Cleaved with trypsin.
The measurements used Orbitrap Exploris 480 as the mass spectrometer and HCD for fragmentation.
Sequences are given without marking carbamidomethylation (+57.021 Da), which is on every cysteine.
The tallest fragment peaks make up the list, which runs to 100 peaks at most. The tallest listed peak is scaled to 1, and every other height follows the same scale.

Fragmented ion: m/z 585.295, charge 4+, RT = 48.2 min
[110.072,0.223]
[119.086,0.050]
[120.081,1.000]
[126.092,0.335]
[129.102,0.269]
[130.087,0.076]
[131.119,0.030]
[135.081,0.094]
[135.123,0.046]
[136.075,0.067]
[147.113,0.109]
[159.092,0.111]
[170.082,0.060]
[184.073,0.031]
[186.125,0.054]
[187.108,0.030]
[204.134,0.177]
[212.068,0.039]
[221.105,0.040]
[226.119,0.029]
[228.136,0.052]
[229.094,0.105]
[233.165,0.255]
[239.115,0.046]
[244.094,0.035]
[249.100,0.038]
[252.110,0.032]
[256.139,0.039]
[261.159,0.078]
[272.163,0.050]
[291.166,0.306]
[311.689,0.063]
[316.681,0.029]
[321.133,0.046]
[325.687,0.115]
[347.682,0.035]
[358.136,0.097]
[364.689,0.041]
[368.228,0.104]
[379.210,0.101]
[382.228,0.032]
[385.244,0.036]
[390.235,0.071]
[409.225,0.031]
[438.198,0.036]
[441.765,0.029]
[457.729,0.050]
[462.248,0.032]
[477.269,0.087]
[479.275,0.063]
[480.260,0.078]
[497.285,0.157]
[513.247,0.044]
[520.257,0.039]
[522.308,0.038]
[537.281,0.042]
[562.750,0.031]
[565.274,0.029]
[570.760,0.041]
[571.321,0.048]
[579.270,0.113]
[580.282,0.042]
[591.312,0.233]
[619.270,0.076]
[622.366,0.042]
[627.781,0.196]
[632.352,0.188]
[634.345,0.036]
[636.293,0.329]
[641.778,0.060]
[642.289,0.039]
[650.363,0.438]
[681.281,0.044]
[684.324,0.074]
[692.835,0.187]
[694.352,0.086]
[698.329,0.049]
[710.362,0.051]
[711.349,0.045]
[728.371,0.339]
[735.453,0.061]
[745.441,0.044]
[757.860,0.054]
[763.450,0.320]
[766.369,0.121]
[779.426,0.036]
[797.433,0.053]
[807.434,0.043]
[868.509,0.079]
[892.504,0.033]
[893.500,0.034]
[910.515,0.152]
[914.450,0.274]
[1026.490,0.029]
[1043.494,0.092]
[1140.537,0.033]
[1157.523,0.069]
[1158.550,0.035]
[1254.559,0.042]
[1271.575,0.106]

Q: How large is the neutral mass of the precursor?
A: Computed: 2337.151 Da. Method: (m/z − 1.00728) × 4.

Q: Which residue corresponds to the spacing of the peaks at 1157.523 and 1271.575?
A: Gap of 114.052 observed, consistent with residue mass 114.043 for asparagine (N).

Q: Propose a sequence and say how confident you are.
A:
1. IQHTK[+86.0004]IFINNEWHNSVSGK	near certain, 99%

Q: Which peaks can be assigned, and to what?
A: 147.113: y1, 204.134: y2, 291.166: y3, 390.235: y4, 477.269: y5, 591.312: y6, 728.371: y7, 364.689: y7^2, 914.450: y8, 457.729: y8^2, 1043.494: y9, 1157.523: y10, 579.270: y10^2, 1271.575: y11, 636.293: y11^2, 692.835: y12^2, 766.369: y13^2, 379.210: b3, 480.260: b4, 694.352: b5, 347.682: b5^2, 807.434: b6, 129.102: y1-18, 130.087: y1-17, 186.125: y2-18, 187.108: y2-17, 710.362: y7-18, 711.349: y7-17, 513.247: y9-18^2, 570.760: y10-17^2, 1254.559: y11-17, 627.781: y11-17^2, 684.324: y12-17^2, 757.860: y13-17^2, 462.248: b4-18, 221.105: int(HT-18), 228.136: int(IN), 229.094: int(NN), 233.165: int(IF-28), 239.115: int(HT), 244.094: int(NE), 252.110: int(HN), 261.159: int(IF), 358.136: int(NNE), 110.072: H immonium, 120.081: F immonium, 159.092: W immonium

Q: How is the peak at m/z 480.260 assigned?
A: m/z 480.260: b4, the first 4 residues (IQHT), charge 1+.

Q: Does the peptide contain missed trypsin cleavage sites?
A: None were missed.